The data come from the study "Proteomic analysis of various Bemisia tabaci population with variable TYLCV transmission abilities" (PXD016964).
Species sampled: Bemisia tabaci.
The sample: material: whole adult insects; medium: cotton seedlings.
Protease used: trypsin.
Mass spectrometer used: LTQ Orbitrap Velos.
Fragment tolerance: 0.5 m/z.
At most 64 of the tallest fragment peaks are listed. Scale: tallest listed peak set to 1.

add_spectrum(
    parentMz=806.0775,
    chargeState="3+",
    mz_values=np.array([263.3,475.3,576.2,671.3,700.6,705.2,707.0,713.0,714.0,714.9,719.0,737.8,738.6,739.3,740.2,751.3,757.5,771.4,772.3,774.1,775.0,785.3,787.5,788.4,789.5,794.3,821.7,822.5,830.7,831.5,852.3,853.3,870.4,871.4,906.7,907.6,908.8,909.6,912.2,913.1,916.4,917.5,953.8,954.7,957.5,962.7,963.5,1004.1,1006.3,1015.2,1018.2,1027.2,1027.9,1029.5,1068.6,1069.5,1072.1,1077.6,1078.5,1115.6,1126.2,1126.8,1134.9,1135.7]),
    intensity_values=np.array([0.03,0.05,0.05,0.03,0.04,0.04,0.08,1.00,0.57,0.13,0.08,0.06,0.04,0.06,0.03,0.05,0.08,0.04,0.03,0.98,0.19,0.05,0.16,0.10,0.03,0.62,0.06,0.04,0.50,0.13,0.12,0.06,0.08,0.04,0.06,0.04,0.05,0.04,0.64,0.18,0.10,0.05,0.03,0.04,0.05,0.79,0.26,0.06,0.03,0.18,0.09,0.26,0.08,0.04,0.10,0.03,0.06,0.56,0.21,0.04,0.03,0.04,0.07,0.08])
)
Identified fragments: 263.3 b2; 576.2 b5-H2O; 700.6 y6; 719.0 y18^3; 739.3 b6-H2O; 740.2 b6-H2O isotope; 757.5 b6 or y19^3; 774.1 y13^2; 787.5 y7; 788.4 y7 isotope; 830.7 y14^2; 852.3 b7-H2O; 853.3 b7-H2O isotope; 870.4 b7; 871.4 b7 isotope; 912.2 y15^2; 916.4 y8 or b15^2; 962.7 y16^2; 1018.2 y17-H2O^2; 1027.2 y17^2; 1068.6 y18-H2O^2; 1077.6 y18^2
Proposed peptides: {"FDTETYLPYEKLESNINIVK": "high, 99%"}
Mods: none; Matched intensity: 50%; Precursor neutral mass: 2415.211 Da; Residues the ladder does not order: F1-D2, P8-E13, N15-K20